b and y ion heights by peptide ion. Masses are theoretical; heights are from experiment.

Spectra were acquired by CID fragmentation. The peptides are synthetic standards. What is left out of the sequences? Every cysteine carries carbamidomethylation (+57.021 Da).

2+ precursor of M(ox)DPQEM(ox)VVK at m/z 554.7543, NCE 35
• 246.181:0.070 (y2+)
• 263.070:0.290 (b2+)
• 345.250:0.030 (y3+)
• 360.122:0.010 (b3+)
• 423.723:0.550 (y7++)
• 481.237:0.010 (y8++)
• 488.181:0.030 (b4+)
• 492.285:0.090 (y4+)
• 617.224:0.050 (b5+)
• 621.328:0.090 (y5+)
• 749.386:0.040 (y6+)
• 764.259:0.020 (b6+)
• 846.439:1.000 (y7+)
• 863.327:0.060 (b7+)
• 961.466:0.040 (y8+)
• 962.396:0.180 (b8+)

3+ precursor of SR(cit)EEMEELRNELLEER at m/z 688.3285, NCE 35
• 245.124:0.020 (b2+)
• 304.162:0.030 (y2+)
• 374.167:0.020 (b3+)
• 433.204:0.050 (y3+)
• 529.783:0.050 (y8++)
• 546.288:0.110 (y4+)
• 581.264:0.010 (b9++)
• 586.325:0.090 (y9++)
• 650.846:0.060 (y10++)
• 659.372:0.080 (y5+)
• 702.807:0.030 (b11++)
• 715.368:0.140 (y11++)
• 759.349:0.030 (b12++)
• 780.888:0.170 (y12++)
• 815.891:0.010 (b13++)
• 845.409:0.270 (y13++)
• 880.412:0.010 (b14++)
• 892.335:0.020 (b7+)
• 902.458:0.060 (y7+)
• 909.931:1.000 (y14++)
• 988.473:0.010 (y15++)

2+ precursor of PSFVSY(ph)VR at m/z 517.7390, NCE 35
• 175.119:0.030 (y1+)
• 185.092:0.110 (b2+)
• 274.187:0.050 (y2+)
• 332.160:0.250 (b3+)
• 425.697:0.030 (y6++)
• 431.229:0.210 (b4+)
• 469.213:0.030 (y7++)
• 604.249:1.000 (y4+)
• 703.317:0.620 (y5+)
• 761.291:0.020 (b6+)
• 850.386:0.640 (y6+)
• 860.359:0.030 (b7+)
• 937.418:0.290 (y7+)

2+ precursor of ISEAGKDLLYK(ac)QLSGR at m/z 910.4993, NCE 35
• 319.172:0.100 (y3+)
• 330.166:0.010 (b3+)
• 401.203:0.040 (b4+)
• 432.257:0.110 (y4+)
• 458.225:0.040 (b5+)
• 503.788:0.020 (y8++)
• 560.315:0.240 (y5+)
• 586.320:0.080 (b6+)
• 681.891:0.110 (y11++)
• 701.346:0.180 (b7+)
• 710.401:0.140 (y12++)
• 730.421:0.470 (y6+)
• 745.920:0.370 (y13++)
• 751.417:0.020 (b13++)
• 810.441:0.170 (y14++)
• 814.430:0.190 (b8+)
• 853.957:0.310 (y15++)
• 893.484:1.000 (y7+)
• 927.515:0.150 (b9+)
• 1006.568:0.600 (y8+)
• 1090.578:0.190 (b10+)
• 1119.652:0.580 (y9+)
• 1234.679:0.990 (y10+)
• 1260.683:0.190 (b11+)
• 1362.774:0.090 (y11+)
• 1388.742:0.090 (b12+)
• 1419.795:0.230 (y12+)
• 1490.833:0.040 (y13+)
• 1501.826:0.120 (b13+)
• 1588.858:0.070 (b14+)
• 1619.875:0.010 (y14+)
• 1645.880:0.020 (b15+)

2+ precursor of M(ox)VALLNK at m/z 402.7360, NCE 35
• 147.113:0.013 (y1+)
• 244.166:0.013 (y4++)
• 247.111:0.290 (b2+)
• 261.156:0.092 (y2+)
• 318.148:0.145 (b3+)
• 374.240:0.184 (y3+)
• 431.232:0.066 (b4+)
• 487.324:0.171 (y4+)
• 544.316:0.066 (b5+)
• 558.361:1.000 (y5+)
• 657.429:0.053 (y6+)
• 658.359:0.039 (b6+)

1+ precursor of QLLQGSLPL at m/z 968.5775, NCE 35
• 355.234:0.030 (b3+)
• 483.293:0.030 (b4+)
• 540.314:0.020 (b5+)
• 614.351:0.070 (y6+)
• 627.346:0.110 (b6+)
• 727.435:0.040 (y7+)
• 740.430:1.000 (b7+)
• 837.483:0.030 (b8+)

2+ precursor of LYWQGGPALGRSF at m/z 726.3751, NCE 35
• 253.118:0.020 (y2+)
• 277.155:0.060 (b2+)
• 374.211:0.010 (y7++)
• 402.722:0.010 (y8++)
• 409.219:0.050 (y3+)
• 431.233:0.020 (y9++)
• 463.234:0.110 (b3+)
• 466.241:0.720 (y4+)
• 495.262:0.040 (y10++)
• 579.325:0.430 (y5+)
• 588.301:1.000 (y11++)
• 591.293:0.190 (b4+)
• 600.320:0.160 (b11++)
• 643.836:0.860 (b12++)
• 648.314:0.130 (b5+)
• 650.362:0.060 (y6+)
• 669.833:0.170 (y12++)
• 705.336:0.190 (b6+)
• 747.415:0.280 (y7+)
• 802.388:0.030 (b7+)
• 804.436:0.290 (y8+)
• 861.458:0.840 (y9+)
• 873.425:0.130 (b8+)
• 986.509:0.380 (b9+)
• 989.516:0.350 (y10+)
• 1043.531:0.050 (b10+)
• 1175.596:0.210 (y11+)
• 1199.632:0.060 (b11+)
• 1286.664:0.020 (b12+)

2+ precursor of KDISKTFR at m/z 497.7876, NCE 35
• 175.119:0.263 (y1+)
• 244.129:0.158 (b2+)
• 319.685:0.105 (y5++)
• 322.187:0.263 (y2+)
• 357.213:0.211 (b3+)
• 376.227:0.263 (y6++)
• 410.732:0.105 (b7++)
• 423.235:0.474 (y3+)
• 433.740:1.000 (y7++)
• 444.245:0.158 (b4+)
• 551.330:0.263 (y4+)
• 572.340:0.158 (b5+)
• 638.362:0.790 (y5+)
• 673.388:0.105 (b6+)
• 751.446:0.842 (y6+)
• 820.456:0.105 (b7+)
• 866.473:0.947 (y7+)